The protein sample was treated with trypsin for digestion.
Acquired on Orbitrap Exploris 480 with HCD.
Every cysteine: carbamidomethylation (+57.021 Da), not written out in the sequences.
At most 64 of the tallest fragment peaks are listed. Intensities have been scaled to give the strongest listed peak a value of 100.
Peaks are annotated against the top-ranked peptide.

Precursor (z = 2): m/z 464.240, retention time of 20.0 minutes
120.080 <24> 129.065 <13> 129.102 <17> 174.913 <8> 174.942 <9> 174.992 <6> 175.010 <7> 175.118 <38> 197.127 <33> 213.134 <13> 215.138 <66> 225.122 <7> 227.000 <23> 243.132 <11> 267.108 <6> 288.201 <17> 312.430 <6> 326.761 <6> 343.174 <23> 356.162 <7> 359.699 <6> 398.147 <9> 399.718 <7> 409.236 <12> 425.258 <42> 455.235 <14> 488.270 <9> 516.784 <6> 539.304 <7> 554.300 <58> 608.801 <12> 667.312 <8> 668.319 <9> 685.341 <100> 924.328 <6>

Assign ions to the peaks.
- 175.118: y1
- 215.138: a2
- 225.122: b2-H2O
- 243.132: b2
- 267.108: internal-EH
- 288.201: y2
- 343.174: y5 2+
- 356.162: b3-H2O
- 398.147: internal-MEH
- 399.718: y6 2+
- 425.258: y3
- 455.235: p-H2O 2+
- 554.300: y4
- 668.319: y5-NH3
- 685.341: y5

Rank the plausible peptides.
EIMEHIR (99%)

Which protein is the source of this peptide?
Small ribosomal subunit protein mS25 (MRPS25, P82663), residues 97 to 103.

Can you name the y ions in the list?
y1, y2, y3, y4, y5 and y6.